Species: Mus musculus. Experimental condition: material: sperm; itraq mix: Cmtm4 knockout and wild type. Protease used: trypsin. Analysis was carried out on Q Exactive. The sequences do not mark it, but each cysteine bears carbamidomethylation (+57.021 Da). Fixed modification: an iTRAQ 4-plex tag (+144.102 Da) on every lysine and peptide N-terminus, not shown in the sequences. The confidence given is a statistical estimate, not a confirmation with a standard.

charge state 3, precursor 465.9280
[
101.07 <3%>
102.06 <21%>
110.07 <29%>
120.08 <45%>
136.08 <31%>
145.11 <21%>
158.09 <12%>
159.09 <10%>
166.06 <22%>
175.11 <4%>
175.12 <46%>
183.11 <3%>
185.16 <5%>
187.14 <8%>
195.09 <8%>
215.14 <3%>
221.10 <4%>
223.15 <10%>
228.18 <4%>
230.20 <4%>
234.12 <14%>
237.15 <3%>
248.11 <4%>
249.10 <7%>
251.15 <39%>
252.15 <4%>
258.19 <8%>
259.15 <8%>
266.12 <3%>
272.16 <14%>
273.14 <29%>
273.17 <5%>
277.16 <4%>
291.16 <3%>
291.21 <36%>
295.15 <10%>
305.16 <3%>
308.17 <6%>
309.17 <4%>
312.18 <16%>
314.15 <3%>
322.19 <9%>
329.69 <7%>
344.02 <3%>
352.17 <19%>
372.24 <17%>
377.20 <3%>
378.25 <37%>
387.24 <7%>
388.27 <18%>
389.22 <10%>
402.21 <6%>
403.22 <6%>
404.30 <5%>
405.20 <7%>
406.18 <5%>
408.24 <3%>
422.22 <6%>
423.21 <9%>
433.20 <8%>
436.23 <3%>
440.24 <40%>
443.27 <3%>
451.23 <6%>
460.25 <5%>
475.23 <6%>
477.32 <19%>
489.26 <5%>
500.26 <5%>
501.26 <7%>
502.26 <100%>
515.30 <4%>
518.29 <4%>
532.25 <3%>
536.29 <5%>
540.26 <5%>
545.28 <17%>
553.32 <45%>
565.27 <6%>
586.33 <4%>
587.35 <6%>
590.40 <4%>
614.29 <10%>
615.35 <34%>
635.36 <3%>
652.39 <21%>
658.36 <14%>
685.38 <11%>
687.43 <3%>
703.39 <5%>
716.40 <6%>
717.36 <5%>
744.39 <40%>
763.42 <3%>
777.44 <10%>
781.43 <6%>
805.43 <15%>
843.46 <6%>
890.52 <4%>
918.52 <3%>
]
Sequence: LEDLEVIQHR 0.99
Mass error: -1.3 ppm
Matched intensity: 43%
Bonds covered: 9 of 9
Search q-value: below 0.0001
Species: Mus musculus
Order not fixed by the main ion series: none
Assigned peaks: 175.12 [y1], 312.18 [y2], 440.24 [y3], 553.32 [y4], 277.16 [y4++], 652.39 [y5], 781.43 [y6], 258.19 [b1], 387.24 [b2], 502.26 [b3], 615.35 [b4], 744.39 [b5], 843.46 [b6], 158.09 [y1-NH3], 295.15 [y2-NH3], 422.22 [y3-H2O], 423.21 [y3-NH3], 536.29 [y4-NH3], 635.36 [y5-NH3], 763.42 [y6-H2O], 230.20 [a1], 587.35 [a4], 716.40 [a5], 460.25 [prec-NH3+++], 101.07 [immonium Q], 102.06 [immonium E], 110.07 [immonium H], 145.11 [tag ion]